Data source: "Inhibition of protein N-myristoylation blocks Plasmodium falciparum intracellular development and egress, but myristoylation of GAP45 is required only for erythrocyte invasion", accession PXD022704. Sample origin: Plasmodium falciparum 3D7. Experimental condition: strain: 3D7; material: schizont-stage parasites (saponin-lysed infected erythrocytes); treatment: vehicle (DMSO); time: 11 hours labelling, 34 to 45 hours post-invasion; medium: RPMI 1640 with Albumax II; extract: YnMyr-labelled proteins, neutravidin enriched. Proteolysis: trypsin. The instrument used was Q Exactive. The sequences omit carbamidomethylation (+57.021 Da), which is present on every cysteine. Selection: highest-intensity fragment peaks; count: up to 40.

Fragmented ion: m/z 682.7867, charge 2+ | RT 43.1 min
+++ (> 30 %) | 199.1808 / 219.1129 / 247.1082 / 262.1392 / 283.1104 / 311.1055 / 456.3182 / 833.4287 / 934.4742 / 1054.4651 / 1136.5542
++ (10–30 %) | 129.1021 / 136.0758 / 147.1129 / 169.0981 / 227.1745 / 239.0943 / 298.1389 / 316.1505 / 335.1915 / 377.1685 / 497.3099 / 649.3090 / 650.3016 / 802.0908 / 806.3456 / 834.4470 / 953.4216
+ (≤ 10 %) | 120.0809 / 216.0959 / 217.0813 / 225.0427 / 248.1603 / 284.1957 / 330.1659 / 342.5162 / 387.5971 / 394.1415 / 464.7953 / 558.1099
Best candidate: M[+15.9949]YTFSDNIDDK (0.99)
Modified residues: oxidation on M1
Theoretical neutral mass: 1363.5602 Da
Share of listed intensity explained: 47%
Taxon: Plasmodium falciparum
Neutral mass: 1363.559 Da
Order not fixed by the main ion series: M1-Y2, S5-I8
Annotated peaks: 120.08 (F immonium); 129.10 (y1-H2O); 136.08 (Y immonium); 147.11 (y1); 247.11 (b2-CH4SO); 262.14 (y2); 283.11 (a2); 311.11 (b2); 377.17 (y3); 394.14 (b3-H2O); 806.35 (y7); 953.42 (y8); 1054.47 (y9)